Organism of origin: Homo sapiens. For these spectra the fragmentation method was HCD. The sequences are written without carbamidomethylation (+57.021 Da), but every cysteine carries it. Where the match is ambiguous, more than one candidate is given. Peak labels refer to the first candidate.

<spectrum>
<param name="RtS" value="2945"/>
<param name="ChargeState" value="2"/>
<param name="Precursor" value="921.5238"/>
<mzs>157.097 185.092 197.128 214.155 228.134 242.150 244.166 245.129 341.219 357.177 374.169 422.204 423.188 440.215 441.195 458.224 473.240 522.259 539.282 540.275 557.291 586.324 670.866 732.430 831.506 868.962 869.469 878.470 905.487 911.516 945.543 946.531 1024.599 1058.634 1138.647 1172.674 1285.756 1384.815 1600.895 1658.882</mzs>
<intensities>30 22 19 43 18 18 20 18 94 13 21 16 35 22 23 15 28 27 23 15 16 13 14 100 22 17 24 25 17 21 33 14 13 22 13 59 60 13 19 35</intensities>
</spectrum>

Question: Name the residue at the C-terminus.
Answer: Lysine [K].

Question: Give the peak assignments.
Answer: {"y6": 732.430, "y7 +V": 831.506, "y8 +N": 945.543, "y9 +L": 1058.634, "y10 +N": 1172.674, "y11 +I": 1285.756, "y12 +V": 1384.815, "y14 +DT": 1600.895, "b2 +QI": 242.150, "b3 +D": 357.177, "b4 +T": 458.224, "b5 +V": 557.291, "b4-H2O": 440.215, "b4-NH3": 441.195, "b5-H2O": 539.282, "b5-NH3": 540.275, "a2": 214.155, "internal-VP": 197.128, "internal-IN": 228.134, "internal-PF": 245.129, "internal-INL": 341.219, "internal-PFE": 374.169, "internal-VPFE": 473.240, "internal-PFEVI": 586.324}

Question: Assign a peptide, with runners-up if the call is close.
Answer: QIDTVINLNVPFEVIK [99%]

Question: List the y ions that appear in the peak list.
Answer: y6, y7, y8, y9, y10, y11, y12 and y14.

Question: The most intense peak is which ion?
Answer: The ion y6 accounts for m/z 732.430: the last 6 residues (PFEVIK), charge 1+.

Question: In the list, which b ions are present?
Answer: b2, b3, b4 and b5.